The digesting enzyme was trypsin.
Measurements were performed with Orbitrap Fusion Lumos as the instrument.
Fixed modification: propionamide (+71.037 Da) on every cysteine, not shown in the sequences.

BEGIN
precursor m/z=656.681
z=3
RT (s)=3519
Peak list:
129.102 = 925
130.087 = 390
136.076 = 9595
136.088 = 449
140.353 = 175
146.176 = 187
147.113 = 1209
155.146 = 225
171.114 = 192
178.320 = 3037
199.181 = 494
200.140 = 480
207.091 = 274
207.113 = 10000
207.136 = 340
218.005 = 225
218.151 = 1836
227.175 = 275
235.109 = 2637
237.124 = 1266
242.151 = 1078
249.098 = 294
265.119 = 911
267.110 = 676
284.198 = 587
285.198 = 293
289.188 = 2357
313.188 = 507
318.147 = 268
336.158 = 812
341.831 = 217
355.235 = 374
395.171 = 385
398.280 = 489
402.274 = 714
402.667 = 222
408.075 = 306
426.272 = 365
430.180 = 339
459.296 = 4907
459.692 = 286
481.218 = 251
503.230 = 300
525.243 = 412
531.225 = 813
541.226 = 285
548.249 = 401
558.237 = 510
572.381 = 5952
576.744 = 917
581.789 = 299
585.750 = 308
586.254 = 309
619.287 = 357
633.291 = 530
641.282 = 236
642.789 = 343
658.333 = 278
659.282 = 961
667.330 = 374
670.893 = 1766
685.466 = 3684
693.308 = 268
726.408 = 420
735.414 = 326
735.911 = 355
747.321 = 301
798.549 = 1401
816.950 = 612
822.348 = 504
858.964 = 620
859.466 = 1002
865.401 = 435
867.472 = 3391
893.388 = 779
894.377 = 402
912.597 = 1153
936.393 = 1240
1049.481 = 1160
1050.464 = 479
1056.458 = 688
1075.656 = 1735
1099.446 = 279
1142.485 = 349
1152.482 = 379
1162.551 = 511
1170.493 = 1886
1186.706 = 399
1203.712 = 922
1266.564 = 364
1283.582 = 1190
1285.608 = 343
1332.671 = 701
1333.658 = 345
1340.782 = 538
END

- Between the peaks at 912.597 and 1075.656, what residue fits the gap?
  The two peaks differ by 163.059; this matches tyrosine (Y), residue mass 163.063.

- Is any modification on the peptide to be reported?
  Nope.

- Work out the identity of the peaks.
  - 129.10: y(1)-H2O
- 130.09: y(1)-NH3
- 136.08: immonium Y
- 147.11: y(1)
- 171.11: LG internal
- 199.18: LL-CO internal
- 200.14: y(2)-H2O
- 207.11: a(2)
- 218.15: y(2)
- 227.18: LL internal
- 235.11: b(2)
- 237.12: YT-CO internal
- 242.15: GLA internal
- 249.10: EH-H2O internal
- 265.12: YT internal
- 267.11: EH internal
- 284.20: LLG internal
- 289.19: y(3)
- 313.19: GLAA internal
- 318.15: b(3)-H2O
- 336.16: b(3)
- 355.24: LGLA internal
- 395.17: EHQ internal
- 402.27: y(4)
- 459.30: y(5)
- 481.22: b(4)-H2O
- 531.23: TYEH internal
- 558.24: YEHQ internal
- 572.38: y(6)
- 576.74: b(9)-H2O^2
- 585.75: b(9)^2
- 586.25: b(9)^2 iso1
- 633.29: b(10)-H2O^2
- 670.89: y(12)^2
- 685.47: y(7)
- 726.41: y(13)-H2O^2
- 735.41: y(13)^2
- 735.91: y(13)^2 iso1
- 747.32: b(6)-H2O
- 798.55: y(8)
- 816.95: y(14)^2
- 858.96: y(15)-NH3^2
- 859.47: y(15)-NH3^2 iso1
- 867.47: y(15)^2
- 893.39: b(7)
- 912.60: y(9)
- 1056.46: b(8)
- 1075.66: y(10)
- 1152.48: b(9)-H2O
- 1170.49: b(9)
- 1186.71: y(11)-NH3
- 1203.71: y(11)
- 1266.56: b(10)-NH3
- 1283.58: b(10)
- 1340.78: y(12)

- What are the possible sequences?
  AYTYEHQYNLLLGLAAK
Posterior probability: 99%